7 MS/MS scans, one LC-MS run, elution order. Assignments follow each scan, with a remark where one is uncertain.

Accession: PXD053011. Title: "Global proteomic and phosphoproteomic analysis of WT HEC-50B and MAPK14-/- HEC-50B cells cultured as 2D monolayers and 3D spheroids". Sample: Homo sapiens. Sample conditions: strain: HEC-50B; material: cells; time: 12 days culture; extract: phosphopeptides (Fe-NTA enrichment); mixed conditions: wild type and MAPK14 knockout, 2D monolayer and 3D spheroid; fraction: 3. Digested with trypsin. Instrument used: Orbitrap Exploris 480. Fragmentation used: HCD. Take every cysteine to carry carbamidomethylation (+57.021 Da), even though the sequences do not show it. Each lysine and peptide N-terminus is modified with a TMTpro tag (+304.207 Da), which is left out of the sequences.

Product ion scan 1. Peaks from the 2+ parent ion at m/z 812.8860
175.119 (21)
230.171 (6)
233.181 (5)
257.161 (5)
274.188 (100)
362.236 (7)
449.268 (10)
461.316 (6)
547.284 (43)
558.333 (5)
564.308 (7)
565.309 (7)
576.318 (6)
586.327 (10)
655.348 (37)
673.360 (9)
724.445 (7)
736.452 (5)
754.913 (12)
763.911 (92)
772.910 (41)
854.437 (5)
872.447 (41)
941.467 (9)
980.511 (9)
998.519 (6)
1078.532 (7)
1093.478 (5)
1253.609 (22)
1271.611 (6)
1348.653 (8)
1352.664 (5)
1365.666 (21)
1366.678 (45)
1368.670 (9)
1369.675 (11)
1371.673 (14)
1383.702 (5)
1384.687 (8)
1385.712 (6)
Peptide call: GSHS(ph)PLDSADVR
Posterior probability: 99%
Theoretical neutral mass: 1623.7579 Da
Precursor mass error: -0.3 ppm
Protein: G-protein-signaling modulator 1 (GPSM1, Q86YR5)
Position in protein: 468-479
Residues whose order the peaks leave open: P5-D7, S8-D10
Assignments:
mz,ion
175.12,y1
257.16,y2-17
274.19,y2
362.24,b1
449.27,b2
547.28,y5
558.33,a3
586.33,b3
655.35,b4-98
854.44,y8-18
872.45,y8
941.47,y9-98
980.51,b7-98
1078.53,y10-98
1253.61,b10-98

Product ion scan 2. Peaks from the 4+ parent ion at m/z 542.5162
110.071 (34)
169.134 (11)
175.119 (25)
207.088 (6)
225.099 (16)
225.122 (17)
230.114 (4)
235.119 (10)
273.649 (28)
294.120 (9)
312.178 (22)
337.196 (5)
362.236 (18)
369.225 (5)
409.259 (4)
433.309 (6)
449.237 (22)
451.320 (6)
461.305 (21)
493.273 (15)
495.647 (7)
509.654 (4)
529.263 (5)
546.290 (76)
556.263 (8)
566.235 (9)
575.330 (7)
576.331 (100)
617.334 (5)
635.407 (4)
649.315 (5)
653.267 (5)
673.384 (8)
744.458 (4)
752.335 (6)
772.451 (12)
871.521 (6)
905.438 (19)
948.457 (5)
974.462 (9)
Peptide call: GVDPVVSHS(ph)PFDPHHR
Posterior probability: 99%
Theoretical neutral mass: 2166.0332 Da
Precursor mass error: +1.1 ppm
Protein: Nuclear receptor corepressor 1 (NCOR1, O75376)
Position in protein: 1537-1552
Residues whose order the peaks leave open: S7-S9, P10-D12
Assignments:
mz,ion
110.07,immonium H
175.12,y1
207.09,int SH-18
225.10,int SH
225.12,y3^2
235.12,int PH
273.65,y4^2
312.18,y2
362.24,b1
433.31,a2
449.24,y3
461.31,b2
529.26,y4-17
546.29,y4
556.26,y9-98^2
576.33,b3
649.32,y11-98^2
673.38,b4
744.46,a5
772.45,b5
871.52,b6
905.44,y7
974.46,y8-98

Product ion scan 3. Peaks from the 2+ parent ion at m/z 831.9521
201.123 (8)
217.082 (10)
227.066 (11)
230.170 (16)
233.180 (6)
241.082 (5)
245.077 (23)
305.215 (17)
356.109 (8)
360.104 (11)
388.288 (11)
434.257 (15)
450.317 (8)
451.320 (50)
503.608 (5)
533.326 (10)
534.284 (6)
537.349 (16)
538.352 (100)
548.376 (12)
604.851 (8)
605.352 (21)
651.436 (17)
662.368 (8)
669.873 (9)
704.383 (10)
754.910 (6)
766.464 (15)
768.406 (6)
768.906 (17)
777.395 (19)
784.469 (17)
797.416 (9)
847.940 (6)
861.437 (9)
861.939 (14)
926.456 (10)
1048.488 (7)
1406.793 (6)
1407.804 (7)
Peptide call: NDTVTIS(ph)PK
Posterior probability: 30%
Lower-ranked matches: NDNDTFTVK as its M+1 isotope, probability 5%; NDT(ph)VTISPK, probability 5%; NDTVT(ph)ISPK, probability 5%; something else, probability 55%
Assignments for the leading candidate:
mz,ion
305.22,cleaved tag
451.32,y1
534.28,b2
548.38,y2

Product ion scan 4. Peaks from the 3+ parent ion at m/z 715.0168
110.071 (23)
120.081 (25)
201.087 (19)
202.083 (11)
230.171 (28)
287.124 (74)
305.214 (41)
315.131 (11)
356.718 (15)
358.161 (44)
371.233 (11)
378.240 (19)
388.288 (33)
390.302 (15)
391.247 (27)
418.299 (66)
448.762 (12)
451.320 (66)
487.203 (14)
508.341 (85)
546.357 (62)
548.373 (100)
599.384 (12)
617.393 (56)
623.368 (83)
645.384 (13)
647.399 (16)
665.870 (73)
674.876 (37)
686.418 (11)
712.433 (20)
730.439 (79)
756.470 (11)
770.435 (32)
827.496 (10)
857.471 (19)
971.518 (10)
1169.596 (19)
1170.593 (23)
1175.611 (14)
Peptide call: IQTT(ph)PSCNSFDGK
Posterior probability: 95%
Theoretical neutral mass: 2142.0314 Da
Precursor mass error: -1.3 ppm
Protein: Cordon-bleu protein-like 1 (COBLL1, Q53SF7)
Position in protein: 604-616
Residues whose order the peaks leave open: T4-C7
Assignments:
mz,ion
120.08,immonium F
202.08,int NS
305.21,cleaved tag
390.30,a1
418.30,b1
451.32,y1
508.34,y2
546.36,b2
623.37,y3
647.40,b3
730.44,b4-98
770.44,y4
827.50,b5-98
857.47,y5
971.52,y6

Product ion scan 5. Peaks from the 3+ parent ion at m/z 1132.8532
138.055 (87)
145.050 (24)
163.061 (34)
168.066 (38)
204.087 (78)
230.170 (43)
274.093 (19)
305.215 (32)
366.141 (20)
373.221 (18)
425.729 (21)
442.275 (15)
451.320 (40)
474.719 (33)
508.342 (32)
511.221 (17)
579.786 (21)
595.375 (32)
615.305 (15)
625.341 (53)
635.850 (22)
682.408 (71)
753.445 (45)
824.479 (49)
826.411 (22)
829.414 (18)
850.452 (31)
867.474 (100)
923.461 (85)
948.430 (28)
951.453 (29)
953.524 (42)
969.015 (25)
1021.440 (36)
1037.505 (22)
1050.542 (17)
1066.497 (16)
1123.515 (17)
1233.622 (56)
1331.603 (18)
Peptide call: HGGS(ph)PQPLATT(ph)PLSQEPVNPPSEAS(ph)PTR
Posterior probability: 40%
Lower-ranked matches: HGGS(ph)PQPLATTPLS(ph)QEPVNPPSEAS(ph)PTR, probability 15%; HGGS(ph)PQPLATT(ph)PLSQEPVNPPS(ph)EASPTR, probability 10%; HGGS(ph)PQPLAT(ph)TPLSQEPVNPPSEAS(ph)PTR, probability 10%; something else, probability 25%
The site of the modification is ambiguous.
Assignments for the leading candidate:
mz,ion
305.22,cleaved tag
373.22,y3
425.73,b6-98^2
442.28,b1
474.72,b6^2
511.22,y9^2
579.79,b8^2
615.31,b9^2
625.34,b4-98
826.41,y8-98
850.45,b6-98
923.46,y9-98
948.43,b6
1021.44,y9
1037.51,y10-98
1233.62,y12-98
1331.60,y12

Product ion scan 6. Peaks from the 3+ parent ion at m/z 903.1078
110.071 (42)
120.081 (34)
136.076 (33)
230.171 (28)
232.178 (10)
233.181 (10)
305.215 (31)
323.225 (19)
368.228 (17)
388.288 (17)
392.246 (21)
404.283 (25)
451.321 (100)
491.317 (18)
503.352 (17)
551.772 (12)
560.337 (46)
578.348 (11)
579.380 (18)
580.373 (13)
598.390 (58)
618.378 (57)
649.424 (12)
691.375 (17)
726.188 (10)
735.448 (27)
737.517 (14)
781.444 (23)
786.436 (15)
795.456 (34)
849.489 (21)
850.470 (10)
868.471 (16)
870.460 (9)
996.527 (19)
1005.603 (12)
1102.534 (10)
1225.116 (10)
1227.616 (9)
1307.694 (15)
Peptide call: SVS(ph)PESNDSISEELNHFK
Posterior probability: 80%
Lower-ranked matches: SVSPES(ph)NDSISEELNHFK, probability 20%
The site of the modification is ambiguous.
Protein: E3 ubiquitin-protein ligase RNF169 (RNF169, Q8NCN4)
Position in protein: 366-383
Assignments for the leading candidate:
mz,ion
110.07,immonium H
120.08,immonium F
305.22,cleaved tag
368.23,y3^2
392.25,b1
451.32,y1
491.32,b2
560.34,b3-98
598.39,y2
735.45,y3
786.44,b5-98
849.49,y4
1102.53,b8-98
1307.69,y8

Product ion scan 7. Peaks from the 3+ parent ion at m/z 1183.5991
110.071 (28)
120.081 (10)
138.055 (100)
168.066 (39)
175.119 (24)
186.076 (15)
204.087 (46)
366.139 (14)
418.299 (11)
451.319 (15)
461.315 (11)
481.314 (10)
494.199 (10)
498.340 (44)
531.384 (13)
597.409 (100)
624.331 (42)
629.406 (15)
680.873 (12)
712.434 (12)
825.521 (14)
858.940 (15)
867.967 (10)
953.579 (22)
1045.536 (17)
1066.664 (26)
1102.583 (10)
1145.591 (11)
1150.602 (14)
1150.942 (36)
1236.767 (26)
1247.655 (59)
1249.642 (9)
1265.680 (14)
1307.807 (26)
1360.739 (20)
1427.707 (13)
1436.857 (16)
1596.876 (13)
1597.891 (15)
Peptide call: RVS(ph)SSSELDLPSGDHCEAGLLQLDVPLLR as its M+1 isotope
Posterior probability: 45%
Lower-ranked matches: RVSSS(ph)SELDLPSGDHCEAGLLQLDVPLLR as its M+1 isotope, probability 20%; RVSSSS(ph)ELDLPSGDHCEAGLLQLDVPLLR as its M+1 isotope, probability 15%; RVSS(ph)SSELDLPSGDHCEAGLLQLDVPLLR as its M+1 isotope, probability 15%
The site of the modification is ambiguous.
Protein: Unconventional myosin-XVIIIa (MYO18A, Q92614)
Position in protein: 1065-1093
Assignments for the leading candidate:
mz,ion
110.07,immonium H
175.12,y1
461.32,b1
481.31,y4-17
494.20,int PSGDH
498.34,y4
597.41,y5
624.33,b9-98^2
629.41,b3-98
680.87,b10-98^2
712.43,y6
825.52,y7
858.94,b14-98^2
953.58,y8
1045.54,y19^2
1066.66,y9
1150.60,precursor-98^3
1150.94,precursor-98^3 13C
1236.77,y11
1247.66,b9-98
1307.81,y12
1360.74,b10-98
1436.86,y13
1596.88,y14
1597.89,y14 13C